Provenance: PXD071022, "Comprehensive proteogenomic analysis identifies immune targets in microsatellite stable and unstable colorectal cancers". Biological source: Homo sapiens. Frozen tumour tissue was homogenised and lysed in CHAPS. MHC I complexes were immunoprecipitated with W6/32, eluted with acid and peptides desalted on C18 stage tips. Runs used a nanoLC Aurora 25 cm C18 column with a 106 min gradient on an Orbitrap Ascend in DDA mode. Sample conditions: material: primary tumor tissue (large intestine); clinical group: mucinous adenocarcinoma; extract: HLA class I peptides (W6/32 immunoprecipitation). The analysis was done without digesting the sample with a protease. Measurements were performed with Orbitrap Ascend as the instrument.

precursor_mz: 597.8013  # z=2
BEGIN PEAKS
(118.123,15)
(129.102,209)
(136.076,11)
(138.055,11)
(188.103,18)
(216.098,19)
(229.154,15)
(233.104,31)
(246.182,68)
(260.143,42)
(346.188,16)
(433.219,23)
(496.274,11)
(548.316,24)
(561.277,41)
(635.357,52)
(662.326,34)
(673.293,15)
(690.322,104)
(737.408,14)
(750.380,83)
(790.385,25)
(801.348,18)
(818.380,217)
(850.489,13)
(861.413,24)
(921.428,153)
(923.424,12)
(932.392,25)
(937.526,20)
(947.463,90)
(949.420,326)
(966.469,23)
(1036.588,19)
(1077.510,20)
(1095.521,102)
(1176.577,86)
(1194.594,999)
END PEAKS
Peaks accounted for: [(246.182, "y2"), (433.219, "b3"), (561.277, "b4"), (690.322, "b5"), (818.380, "b6"), (949.420, "b7"), (1077.510, "b8"), (229.154, "y2-NH3"), (673.293, "b5-NH3"), (801.348, "b6-NH3"), (932.392, "b7-NH3"), (662.326, "a5"), (790.385, "a6"), (921.428, "a7"), (1194.594, "precursor")]
Top hit: REFQEQMKV
Confidence: almost certain
Elemental formula: C51H83N15O16S
Bond coverage: 6 of 8
Source protein: Golgin subfamily A member 4 (GOLGA4, Q13439)
Species: Homo sapiens
Order not fixed by the main ion series: R1-F3